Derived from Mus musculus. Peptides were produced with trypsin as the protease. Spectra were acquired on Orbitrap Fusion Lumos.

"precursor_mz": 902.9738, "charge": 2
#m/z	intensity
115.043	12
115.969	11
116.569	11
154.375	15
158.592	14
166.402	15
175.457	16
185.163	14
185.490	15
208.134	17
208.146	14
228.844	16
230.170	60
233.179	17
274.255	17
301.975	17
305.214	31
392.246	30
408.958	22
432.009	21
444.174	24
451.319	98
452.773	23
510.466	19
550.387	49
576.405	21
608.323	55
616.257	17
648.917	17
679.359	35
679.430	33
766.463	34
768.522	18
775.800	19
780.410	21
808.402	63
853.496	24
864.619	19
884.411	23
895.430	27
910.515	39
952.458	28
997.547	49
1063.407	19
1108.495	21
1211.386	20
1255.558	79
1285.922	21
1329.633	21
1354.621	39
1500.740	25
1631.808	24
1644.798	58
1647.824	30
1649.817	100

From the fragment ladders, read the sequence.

The precursor has m/z 902.9738 and charge 2+, which gives a neutral mass of 1803.933 Da.

y series, read from the C-terminus, beginning at water plus a proton (19.018):
y1 451.319: +432.301 = K(+304.21)
y2 550.387: +99.068 = V
y3 679.430: +129.043 = E
y4 766.463: +87.033 = S
y5 853.496: +87.033 = S
y6 910.515: +57.019 = G
y7 997.547: +87.032 = S
Last y ion to whole peptide (MH+): 807.39 = a stretch of undetermined residues

Reading the b ions from the N-terminus, with a proton (1.007) as the start:
b1 392.246: +391.239 = S with the terminal +304.21
b3 608.323: +216.077 = a gap that fits C + L/I, or D + T, or E + S (order open)
b4 679.359: +71.036 = A
b5 808.402: +129.043 = E
b6 895.430: +87.028 = S
b7 952.458: +57.028 = G
b? 1255.558: +303.100 = a stretch of undetermined residues
b? 1354.621: +99.063 = V
Difference between MH+ less water and the last b ion: 432.31 = K(+304.21)

Combined: [TMTpro]-S{216.077}AESGSSEVK[TMTpro]. These steps give only the mass of each gap.

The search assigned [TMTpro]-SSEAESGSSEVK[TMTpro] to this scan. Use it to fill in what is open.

216.077: SE, 216.075 by calculation
Peptide mass: 1803.935 Da (calculated).

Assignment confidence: secure
Peak identities:
- 451.32: y(1)
- 550.39: y(2)
- 679.43: y(3)
- 766.46: y(4)
- 853.50: y(5)
- 910.52: y(6)
- 997.55: y(7)
- 392.25: b(1)
- 608.32: b(3)
- 679.36: b(4)
- 808.40: b(5)
- 895.43: b(6)
- 952.46: b(7)
- 1255.56: b(10)
- 1354.62: b(11)
- 1108.50: b(9)-H2O
- 780.41: a(5)
- 305.21: tag ion